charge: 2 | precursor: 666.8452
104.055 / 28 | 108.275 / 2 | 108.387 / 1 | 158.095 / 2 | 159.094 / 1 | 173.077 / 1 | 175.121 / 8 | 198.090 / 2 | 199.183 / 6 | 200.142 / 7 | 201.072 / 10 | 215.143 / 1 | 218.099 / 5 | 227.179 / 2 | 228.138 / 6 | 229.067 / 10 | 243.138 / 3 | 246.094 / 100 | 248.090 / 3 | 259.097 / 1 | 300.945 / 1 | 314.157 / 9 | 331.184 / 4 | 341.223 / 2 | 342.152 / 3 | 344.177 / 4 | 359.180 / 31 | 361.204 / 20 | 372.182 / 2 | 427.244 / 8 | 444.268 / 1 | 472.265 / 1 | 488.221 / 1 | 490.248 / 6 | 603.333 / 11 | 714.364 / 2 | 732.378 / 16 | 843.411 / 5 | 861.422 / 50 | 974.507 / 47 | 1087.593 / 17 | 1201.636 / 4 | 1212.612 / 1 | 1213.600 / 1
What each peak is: 104.06: imm M, 158.10: y1-NH3, 159.09: imm W, 175.12: y1, 199.18: int(II-CO), 200.14: int(NI-CO), 215.14: int(IE-CO), 218.10: a2, 227.18: int(II), 228.14: int(NI), 229.07: b2-NH3, 243.14: int(IE), 246.09: b2, 259.10: int(EE), 331.18: a3, 341.22: int(NII), 342.15: b3-NH3, 344.18: y2-NH3, 359.18: b3, 361.20: y2, 372.18: int(IEE), 444.27: a4, 472.27: b4, 490.25: y3, 603.33: y4, 714.36: y5-H2O, 732.38: y5, 843.41: y6-H2O, 861.42: y6, 974.51: y7, 1087.59: y8, 1201.64: y9
Call: MNIIEELEWR
Confidence: firm
Not ruled out: none close
Modifications: none | Formula: C59H93N15O18S | Theoretical neutral mass: 1331.6544 Da | Cleavages seen: 9 of 9 | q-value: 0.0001 | Stretches of unproven order: none

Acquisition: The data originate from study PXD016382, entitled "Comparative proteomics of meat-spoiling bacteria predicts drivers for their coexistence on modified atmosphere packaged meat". The sample: material: bacterial cells; medium: meat simulation medium; time: exponential growth phase. Cleavage enzyme: trypsin. Instrument: Q Exactive HF-X, HCD.